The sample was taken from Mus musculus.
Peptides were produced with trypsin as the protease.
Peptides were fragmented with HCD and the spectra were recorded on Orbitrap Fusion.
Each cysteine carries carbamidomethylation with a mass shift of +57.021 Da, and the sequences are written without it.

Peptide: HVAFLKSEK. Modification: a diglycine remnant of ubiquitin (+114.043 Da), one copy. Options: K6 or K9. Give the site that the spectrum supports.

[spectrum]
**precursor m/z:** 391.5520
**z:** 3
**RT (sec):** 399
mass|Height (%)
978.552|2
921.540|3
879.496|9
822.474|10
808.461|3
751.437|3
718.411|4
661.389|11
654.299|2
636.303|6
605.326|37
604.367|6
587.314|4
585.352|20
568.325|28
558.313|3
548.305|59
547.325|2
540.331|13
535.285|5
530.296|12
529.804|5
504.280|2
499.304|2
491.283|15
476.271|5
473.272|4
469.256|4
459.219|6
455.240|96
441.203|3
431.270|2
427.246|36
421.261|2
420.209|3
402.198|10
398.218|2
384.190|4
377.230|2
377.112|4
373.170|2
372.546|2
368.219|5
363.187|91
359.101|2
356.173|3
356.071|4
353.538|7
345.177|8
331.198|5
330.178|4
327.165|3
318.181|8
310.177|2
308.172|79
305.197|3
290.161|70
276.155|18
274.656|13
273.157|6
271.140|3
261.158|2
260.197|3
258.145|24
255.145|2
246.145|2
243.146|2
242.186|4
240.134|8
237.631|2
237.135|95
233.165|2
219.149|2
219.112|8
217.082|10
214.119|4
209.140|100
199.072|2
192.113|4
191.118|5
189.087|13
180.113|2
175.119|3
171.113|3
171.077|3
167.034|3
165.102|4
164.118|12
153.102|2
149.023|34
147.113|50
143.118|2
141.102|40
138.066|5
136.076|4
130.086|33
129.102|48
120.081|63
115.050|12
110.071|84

Modified at K6: HVAFLK(gg)SEK. Localization to K6 is in line with y1 at 147.113, y2 at 276.155 and y3 at 363.187; localization to K9 is not.

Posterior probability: 0.99
Explained peaks:
110.071 Imm-H
120.081 Imm-F
129.102 y1-H2O
130.086 y1-NH3
143.118 int VA-CO
147.113 y1
171.113 int VA
189.087 int SE-CO
191.118 int AF-CO
199.072 int SE-H2O
209.140 a2
217.082 int SE
219.112 int AF
233.165 int FL-CO
237.135 b2
258.145 y2-H2O
261.158 int FL
276.155 y2
290.161 b3-H2O
308.172 b3
318.181 int VAF
330.178 int K(gg)S
345.177 y3-H2O
363.187 y3
427.246 a4
455.240 b4
459.219 int K(gg)SE
540.331 a5
568.325 b5
587.314 y4-H2O
605.326 y4
718.411 y5